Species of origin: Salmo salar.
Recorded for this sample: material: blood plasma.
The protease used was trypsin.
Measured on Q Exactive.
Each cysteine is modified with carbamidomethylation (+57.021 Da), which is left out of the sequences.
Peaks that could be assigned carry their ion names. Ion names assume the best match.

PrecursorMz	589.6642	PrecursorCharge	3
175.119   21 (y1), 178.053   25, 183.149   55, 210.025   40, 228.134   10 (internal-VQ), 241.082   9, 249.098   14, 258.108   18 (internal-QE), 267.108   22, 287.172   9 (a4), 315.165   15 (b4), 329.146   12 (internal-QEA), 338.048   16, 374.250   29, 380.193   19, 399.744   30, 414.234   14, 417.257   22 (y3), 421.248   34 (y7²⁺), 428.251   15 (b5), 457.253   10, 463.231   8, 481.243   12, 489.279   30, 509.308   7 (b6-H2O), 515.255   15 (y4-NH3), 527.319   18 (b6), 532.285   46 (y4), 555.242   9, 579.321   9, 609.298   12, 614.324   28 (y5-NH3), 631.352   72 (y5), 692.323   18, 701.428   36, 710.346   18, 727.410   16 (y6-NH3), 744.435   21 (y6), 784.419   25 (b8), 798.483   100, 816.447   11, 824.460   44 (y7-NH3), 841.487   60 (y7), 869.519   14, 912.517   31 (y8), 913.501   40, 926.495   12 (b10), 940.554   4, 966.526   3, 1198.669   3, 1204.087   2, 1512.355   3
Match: IGSGLVQEAAPLVDK[Carbamyl]AR 90%
Mods: carbamylation on K15
Chemical formula: C76H131N23O25
Share of listed intensity explained: 47%
Cleavages seen: 11 of 16
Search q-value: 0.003